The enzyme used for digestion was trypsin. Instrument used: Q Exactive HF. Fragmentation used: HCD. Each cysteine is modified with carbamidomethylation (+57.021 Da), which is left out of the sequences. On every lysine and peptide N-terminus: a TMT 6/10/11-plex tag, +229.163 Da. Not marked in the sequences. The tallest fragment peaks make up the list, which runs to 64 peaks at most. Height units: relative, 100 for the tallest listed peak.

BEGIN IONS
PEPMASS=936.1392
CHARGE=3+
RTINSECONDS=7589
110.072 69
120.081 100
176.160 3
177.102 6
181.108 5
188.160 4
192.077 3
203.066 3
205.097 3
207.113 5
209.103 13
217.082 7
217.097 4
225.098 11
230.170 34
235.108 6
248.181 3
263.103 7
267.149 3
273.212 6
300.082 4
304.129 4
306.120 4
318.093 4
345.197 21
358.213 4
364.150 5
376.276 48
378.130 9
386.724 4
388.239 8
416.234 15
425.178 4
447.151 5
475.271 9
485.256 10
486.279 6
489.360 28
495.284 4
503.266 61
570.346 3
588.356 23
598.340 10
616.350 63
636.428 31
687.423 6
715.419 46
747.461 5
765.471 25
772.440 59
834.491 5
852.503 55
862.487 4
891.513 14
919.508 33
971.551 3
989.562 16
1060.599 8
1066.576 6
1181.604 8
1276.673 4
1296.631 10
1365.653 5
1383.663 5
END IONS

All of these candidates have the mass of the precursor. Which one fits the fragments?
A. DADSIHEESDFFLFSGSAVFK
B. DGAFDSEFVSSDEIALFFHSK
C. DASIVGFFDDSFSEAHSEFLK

Option: C; peptide: DASIVGFFDDSFSEAHSEFLK.

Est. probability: 99%
Peak identities: 376.276 y1, 489.360 y2, 636.428 y3, 765.471 y4, 852.503 y5, 989.562 y6, 495.284 y6²⁺, 1060.599 y7, 1276.673 y9, 345.197 b1, 416.234 b2, 503.266 b3, 616.350 b4, 715.419 b5, 772.440 b6, 919.508 b7, 1066.576 b8, 1181.604 b9, 1296.631 b10, 1383.663 b11, 747.461 y4-H2O, 834.491 y5-H2O, 971.551 y6-H2O, 486.279 y6-H2O²⁺, 485.256 b3-H2O, 598.340 b4-H2O, 1365.653 b11-H2O, 388.239 a2, 475.271 a3, 588.356 a4, 687.423 a5, 891.513 a7, 177.102 int GF-CO, 181.108 int AH-CO, 203.066 int DS, 205.097 int GF, 207.113 int SF-CO, 209.103 int AH, 217.082 int SE, 217.097 int SF-H2O, 225.098 int HS, 235.108 int SF, 263.103 int FD, 300.082 int DDS-H2O, 318.093 int DDS, 364.150 int FSE, 378.130 int FDD, 425.178 int SEAH, 110.072 Imm-H, 120.081 Imm-F, 230.170 cleaved tag